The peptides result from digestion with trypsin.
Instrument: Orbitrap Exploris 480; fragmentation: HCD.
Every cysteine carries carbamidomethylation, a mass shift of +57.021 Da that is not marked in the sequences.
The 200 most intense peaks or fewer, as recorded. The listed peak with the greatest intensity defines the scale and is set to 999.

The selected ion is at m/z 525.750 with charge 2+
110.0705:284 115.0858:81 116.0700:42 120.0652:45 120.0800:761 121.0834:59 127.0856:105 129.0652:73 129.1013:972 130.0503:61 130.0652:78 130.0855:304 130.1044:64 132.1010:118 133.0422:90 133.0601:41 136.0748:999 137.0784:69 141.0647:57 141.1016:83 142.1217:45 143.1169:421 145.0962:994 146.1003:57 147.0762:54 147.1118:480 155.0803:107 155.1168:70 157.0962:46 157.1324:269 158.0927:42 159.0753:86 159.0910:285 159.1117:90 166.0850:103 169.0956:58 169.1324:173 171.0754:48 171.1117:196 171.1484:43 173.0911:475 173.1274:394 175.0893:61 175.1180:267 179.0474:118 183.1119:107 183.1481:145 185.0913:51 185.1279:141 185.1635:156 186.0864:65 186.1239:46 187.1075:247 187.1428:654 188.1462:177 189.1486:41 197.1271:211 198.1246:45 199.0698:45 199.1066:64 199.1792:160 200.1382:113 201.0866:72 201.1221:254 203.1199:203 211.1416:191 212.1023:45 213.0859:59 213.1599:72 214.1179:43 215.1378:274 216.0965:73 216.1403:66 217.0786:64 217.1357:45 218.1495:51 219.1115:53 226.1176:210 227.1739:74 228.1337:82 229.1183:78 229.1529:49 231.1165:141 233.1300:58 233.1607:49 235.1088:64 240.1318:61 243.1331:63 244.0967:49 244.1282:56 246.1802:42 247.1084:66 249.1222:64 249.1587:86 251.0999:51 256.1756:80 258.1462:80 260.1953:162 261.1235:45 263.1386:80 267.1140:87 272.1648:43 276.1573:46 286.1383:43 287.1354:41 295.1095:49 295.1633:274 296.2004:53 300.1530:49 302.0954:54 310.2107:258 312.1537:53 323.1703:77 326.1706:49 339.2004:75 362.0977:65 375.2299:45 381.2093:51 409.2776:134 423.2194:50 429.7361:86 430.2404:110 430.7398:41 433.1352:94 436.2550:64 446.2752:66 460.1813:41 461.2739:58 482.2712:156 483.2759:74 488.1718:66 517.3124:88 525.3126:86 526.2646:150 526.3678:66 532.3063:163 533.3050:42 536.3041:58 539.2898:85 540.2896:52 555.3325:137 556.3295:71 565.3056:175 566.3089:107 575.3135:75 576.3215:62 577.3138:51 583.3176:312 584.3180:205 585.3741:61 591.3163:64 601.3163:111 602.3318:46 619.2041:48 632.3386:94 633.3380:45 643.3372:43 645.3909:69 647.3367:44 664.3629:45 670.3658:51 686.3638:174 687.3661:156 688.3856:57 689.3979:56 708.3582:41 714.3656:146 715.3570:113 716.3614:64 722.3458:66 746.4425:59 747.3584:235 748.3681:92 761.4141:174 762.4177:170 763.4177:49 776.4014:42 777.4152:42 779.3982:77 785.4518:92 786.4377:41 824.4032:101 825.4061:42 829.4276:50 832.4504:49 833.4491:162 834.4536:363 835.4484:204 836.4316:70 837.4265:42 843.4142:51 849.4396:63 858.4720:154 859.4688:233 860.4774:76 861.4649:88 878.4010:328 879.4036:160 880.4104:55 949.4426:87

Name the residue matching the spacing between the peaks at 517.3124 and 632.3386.
The peaks are 115.0262 apart, matching aspartate (D) with residue mass 115.0269.

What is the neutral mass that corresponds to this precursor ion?
Result 1049.485 Da; calc: (m/z − 1.00728) × 2.

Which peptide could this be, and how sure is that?
TAMDDAWLK (confidence 99%)

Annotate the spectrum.
129.10: y1-H2O, 130.09: y1-NH3, 145.10: a2, 146.10: a2 M+1, 147.11: y1, 155.08: b2-H2O, 159.09: imm(W), 173.09: b2, 260.20: y2, 302.10: int DDA, 362.10: int MDD, 433.14: int AMDD, 446.28: y3, 488.17: int DDAW, 517.31: y4, 632.34: y5, 633.34: y5 M+1, 747.36: y6, 748.37: y6 M+1, 878.40: y7, 879.40: y7 M+1, 880.41: y7 M+2, 949.44: y8

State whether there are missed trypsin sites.
No, none.

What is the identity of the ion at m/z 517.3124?
For m/z 517.3124, the assignment is y4: the last 4 residues (AWLK), charge 1+.